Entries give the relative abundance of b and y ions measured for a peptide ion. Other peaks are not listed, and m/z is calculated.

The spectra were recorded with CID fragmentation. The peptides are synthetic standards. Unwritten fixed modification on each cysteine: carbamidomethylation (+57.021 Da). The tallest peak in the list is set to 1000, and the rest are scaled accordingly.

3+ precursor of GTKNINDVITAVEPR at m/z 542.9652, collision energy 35
(500.2827,1000) (y4)
(672.3675,700) (y6)
(564.3064,360) (b11 2+)
(571.3198,360) (y5)
(478.2640,330) (b9 2+)
(336.6874,270) (y6 2+)
(401.2143,270) (y3)
(842.4366,270) (b8)
(613.8406,220) (y11 2+)
(785.4516,210) (y7)
(421.7220,190) (b8 2+)
(272.1717,180) (y2)
(528.7878,170) (b10 2+)
(955.5208,170) (b9)
(393.2294,160) (y7 2+)
(678.3619,110) (b13 2+)
(514.2984,90) (b5)
(743.3682,70) (b7)
(670.8621,60) (y12 2+)
(557.2986,50) (y10 2+)
(628.3413,50) (b6)
(442.7636,40) (y8 2+)
(287.1714,30) (b3)
(726.8883,30) (b14 2+)
(175.1190,20) (y1)
(286.1635,20) (y5 2+)
(372.1878,20) (b7 2+)

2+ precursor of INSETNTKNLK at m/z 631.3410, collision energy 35
(574.7990,1000) (y10 2+)
(1034.5476,640) (y9)
(517.7775,490) (y9 2+)
(818.4730,460) (y7)
(717.4254,250) (y6)
(558.2882,230) (b10 2+)
(1115.5691,220) (b10)
(947.5156,150) (y8)
(374.2398,140) (y3)
(603.3824,140) (y5)
(228.1343,130) (b2)
(502.3347,130) (y4)
(760.3472,80) (b7)
(888.4421,80) (b8)
(1002.4850,80) (b9)
(315.1663,70) (b3)
(444.2089,70) (b4)
(260.1969,50) (y2)
(409.7402,50) (y7 2+)
(302.1949,30) (y5 2+)
(474.2614,20) (y8 2+)

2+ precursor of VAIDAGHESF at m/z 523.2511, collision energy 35
(875.3893,1000) (y8)
(438.1983,960) (y8 2+)
(762.3053,940) (y7)
(880.4159,490) (b9)
(647.2784,390) (y6)
(576.2413,340) (y5)
(171.1128,290) (b2)
(399.2238,270) (b4)
(440.7116,190) (b9 2+)
(284.1969,180) (b3)
(166.0863,140) (y1)
(946.4265,130) (y9)
(793.3839,120) (b8)
(470.2609,110) (b5)
(473.7169,80) (y9 2+)
(253.1183,50) (y2)
(664.3413,50) (b7)
(324.1428,40) (y6 2+)
(382.1609,20) (y3)
(397.1956,20) (b8 2+)
(288.6243,10) (y5 2+)

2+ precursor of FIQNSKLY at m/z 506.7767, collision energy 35
(752.3937,1000) (y6)
(831.4723,630) (b7)
(624.3351,450) (y5)
(261.1598,390) (b2)
(182.0812,340) (y1)
(376.7005,300) (y6 2+)
(718.3882,250) (b6)
(389.2183,210) (b3)
(295.1652,190) (y2)
(416.2398,170) (b7 2+)
(590.2933,80) (b5)
(423.2602,70) (y3)
(433.2425,60) (y7 2+)
(359.6978,40) (b6 2+)
(865.4778,30) (y7)
(510.2922,20) (y4)

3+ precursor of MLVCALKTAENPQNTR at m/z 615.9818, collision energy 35
(801.4069,1000) (y14 2+)
(751.8726,710) (y13 2+)
(858.4064,270) (y7)
(729.3638,260) (y6)
(308.1641,240) (y5 2+)
(671.8573,220) (y12 2+)
(559.2908,190) (b10 2+)
(245.1318,180) (b2)
(688.3521,180) (b6)
(579.7968,150) (y10 2+)
(636.3387,130) (y11 2+)
(344.2002,120) (b3)
(365.1855,100) (y6 2+)
(494.7696,80) (b9 2+)
(1117.5745,80) (b10)
(390.2096,70) (y3)
(518.2681,70) (y4)
(1231.6173,70) (b11)
(575.2680,60) (b5)
(988.5318,60) (b9)
(504.2309,50) (b4)
(515.7493,50) (y9 2+)
(785.8895,50) (b14 2+)
(816.4470,50) (b7)
(276.1666,40) (y2)
(429.7068,40) (y7 2+)
(664.8387,40) (b12 2+)
(459.2510,30) (b8 2+)
(917.4947,30) (b8)
(728.8680,20) (b13 2+)
(836.4133,20) (b15 2+)
(408.7271,10) (b7 2+)
(465.2254,10) (y8 2+)
(615.3209,10) (y5)
(929.4435,10) (y8)

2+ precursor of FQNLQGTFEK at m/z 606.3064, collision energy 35
(936.4785,1000) (y8)
(581.2930,370) (y5)
(276.1554,340) (y2)
(709.3515,280) (y6)
(822.4356,170) (y7)
(503.2613,130) (b4)
(423.2238,110) (y3)
(390.1772,100) (b3)
(524.2715,90) (y4)
(631.3198,80) (b5)
(532.7722,60) (y9 2+)
(1065.5000,50) (b9)
(688.3413,20) (b6)
(789.3890,20) (b7)

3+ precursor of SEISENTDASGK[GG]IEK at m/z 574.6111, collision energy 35
(753.3757,1000) (y13 2+)
(696.8337,290) (y12 2+)
(217.0819,110) (b2)
(653.3177,50) (y11 2+)
(330.1660,30) (b3)
(688.3988,30) (y5)
(546.2406,20) (b5)
(588.7964,20) (y10 2+)
(775.4308,20) (y6)
(423.7376,10) (y7 2+)
(531.7749,10) (y9 2+)
(846.4680,10) (y7)

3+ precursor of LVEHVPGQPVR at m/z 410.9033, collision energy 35
(371.2401,1000) (y3)
(509.7751,930) (y9 2+)
(430.7349,710) (b8 2+)
(327.1901,430) (y6 2+)
(213.1598,240) (b2)
(559.3093,220) (y10 2+)
(578.3297,210) (b5)
(186.1237,160) (y3 2+)
(653.3729,130) (y6)
(366.7056,90) (b7 2+)
(479.2613,90) (b4)
(860.4625,60) (b8)
(732.4039,50) (b7)
(289.6685,40) (b5 2+)
(376.7243,40) (y7 2+)
(499.2987,40) (y4)
(556.3202,40) (y5)
(175.1190,30) (y1)
(274.1874,30) (y2)
(338.1949,30) (b6 2+)
(445.2538,30) (y8 2+)
(250.1530,20) (y4 2+)
(752.4413,20) (y7)
(278.6637,10) (y5 2+)

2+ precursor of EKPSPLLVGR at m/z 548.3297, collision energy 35
(539.2824,1000) (b5)
(838.5145,840) (y8)
(419.7609,130) (y8 2+)
(654.4297,120) (y6)
(483.8084,90) (y9 2+)
(741.4617,50) (y7)
(331.2088,30) (y3)
(444.2929,30) (y4)
(461.2738,30) (b9 2+)
(232.1404,20) (y2)
(258.1448,20) (b2)
(327.7185,20) (y6 2+)
(442.2296,20) (b4)
(765.4505,20) (b7)
(921.5404,20) (b9)
(355.1976,10) (b3)
(371.2345,10) (y7 2+)
(557.3770,10) (y5)